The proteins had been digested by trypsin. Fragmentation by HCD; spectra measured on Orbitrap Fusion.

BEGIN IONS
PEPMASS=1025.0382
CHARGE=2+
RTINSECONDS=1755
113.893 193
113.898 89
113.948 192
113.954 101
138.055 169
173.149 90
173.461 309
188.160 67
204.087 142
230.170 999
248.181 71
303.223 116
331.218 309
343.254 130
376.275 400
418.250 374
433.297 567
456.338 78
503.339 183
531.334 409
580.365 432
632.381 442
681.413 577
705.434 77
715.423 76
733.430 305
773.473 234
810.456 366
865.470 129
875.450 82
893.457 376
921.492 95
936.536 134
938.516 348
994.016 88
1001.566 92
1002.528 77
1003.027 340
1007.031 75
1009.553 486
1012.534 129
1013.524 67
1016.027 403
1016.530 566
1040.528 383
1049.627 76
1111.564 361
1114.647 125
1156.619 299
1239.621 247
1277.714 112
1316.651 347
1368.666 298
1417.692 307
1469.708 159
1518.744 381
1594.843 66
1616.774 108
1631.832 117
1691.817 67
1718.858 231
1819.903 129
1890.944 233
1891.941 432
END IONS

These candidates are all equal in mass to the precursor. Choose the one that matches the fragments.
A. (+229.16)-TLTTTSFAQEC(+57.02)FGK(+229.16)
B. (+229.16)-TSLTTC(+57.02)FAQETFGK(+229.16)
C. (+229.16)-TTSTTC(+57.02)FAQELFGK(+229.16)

It is B, (+229.16)-TSLTTC(+57.02)FAQETFGK(+229.16). The number of matched b and y ions is 7 for A, 25 for B and 7 for C.

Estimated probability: 99%
Peak identities: 376.275 (y1+), 433.297 (y2+), 580.365 (y3+), 681.413 (y4+), 810.456 (y5+), 938.516 (y6+), 1009.553 (y7+), 1156.619 (y8+), 1316.651 (y9+), 1417.692 (y10+), 1518.744 (y11+), 1631.832 (y12+), 1718.858 (y13+), 331.218 (b1+), 418.250 (b2+), 531.334 (b3+), 632.381 (b4+), 733.430 (b5+), 893.457 (b6+), 1040.528 (b7+), 1111.564 (b8+), 1239.621 (b9+), 1368.666 (b10+), 1469.708 (b11+), 1616.774 (b12+), 921.492 (y6-NH3+), 715.423 (b5-H2O+), 875.450 (b6-H2O+), 303.223 (a1+), 503.339 (a3+), 705.434 (a5+), 865.470 (a6+), 1012.534 (a7+), 1016.027 (p-H2O++), 1016.530 (p-NH3++), 230.170 (whole tag)